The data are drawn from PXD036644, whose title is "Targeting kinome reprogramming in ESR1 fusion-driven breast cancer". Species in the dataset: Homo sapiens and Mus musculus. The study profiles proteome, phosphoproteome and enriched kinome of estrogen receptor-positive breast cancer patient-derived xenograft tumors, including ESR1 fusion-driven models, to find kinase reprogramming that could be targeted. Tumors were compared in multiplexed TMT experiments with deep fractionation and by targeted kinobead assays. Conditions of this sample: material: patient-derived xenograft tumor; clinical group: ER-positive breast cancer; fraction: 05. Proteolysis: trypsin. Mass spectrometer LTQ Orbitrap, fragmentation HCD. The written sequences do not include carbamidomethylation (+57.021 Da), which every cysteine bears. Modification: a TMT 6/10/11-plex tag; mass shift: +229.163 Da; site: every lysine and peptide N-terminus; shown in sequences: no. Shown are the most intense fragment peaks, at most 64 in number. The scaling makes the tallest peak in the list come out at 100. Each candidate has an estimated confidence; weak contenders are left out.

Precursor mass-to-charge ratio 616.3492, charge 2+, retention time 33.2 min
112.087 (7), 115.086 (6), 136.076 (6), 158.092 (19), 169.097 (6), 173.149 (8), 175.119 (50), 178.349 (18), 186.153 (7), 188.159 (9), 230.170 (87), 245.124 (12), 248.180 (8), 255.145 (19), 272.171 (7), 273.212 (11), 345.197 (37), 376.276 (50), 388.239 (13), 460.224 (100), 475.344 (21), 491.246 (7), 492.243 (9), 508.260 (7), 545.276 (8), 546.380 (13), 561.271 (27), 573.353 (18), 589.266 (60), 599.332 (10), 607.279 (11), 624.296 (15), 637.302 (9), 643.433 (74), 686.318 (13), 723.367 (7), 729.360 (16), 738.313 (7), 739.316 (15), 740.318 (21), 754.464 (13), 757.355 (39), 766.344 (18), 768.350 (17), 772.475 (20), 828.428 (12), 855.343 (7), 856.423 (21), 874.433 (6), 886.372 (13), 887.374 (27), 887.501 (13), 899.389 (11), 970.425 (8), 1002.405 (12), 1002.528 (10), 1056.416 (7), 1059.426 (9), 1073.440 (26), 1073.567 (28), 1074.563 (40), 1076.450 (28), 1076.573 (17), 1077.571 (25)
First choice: DDEPAVK
Estimated confidence: almost certain
Alternatives: nothing close
Elemental formula: C48[13C]8H92N10[15N]2O18
Error: -1.9 ppm
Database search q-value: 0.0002
Measured neutral mass: 1230.684 Da
Annotation: 230.170 (cleaved tag), 345.197 (b1), 376.276 (y1), 460.224 (b2), 475.344 (y2), 546.380 (y3), 561.271 (a3), 589.266 (b3), 643.433 (y4), 686.318 (b4), 729.360 (a5), 754.464 (y5-18), 757.355 (b5), 772.475 (y5), 828.428 (a6), 856.423 (b6), 887.501 (y6)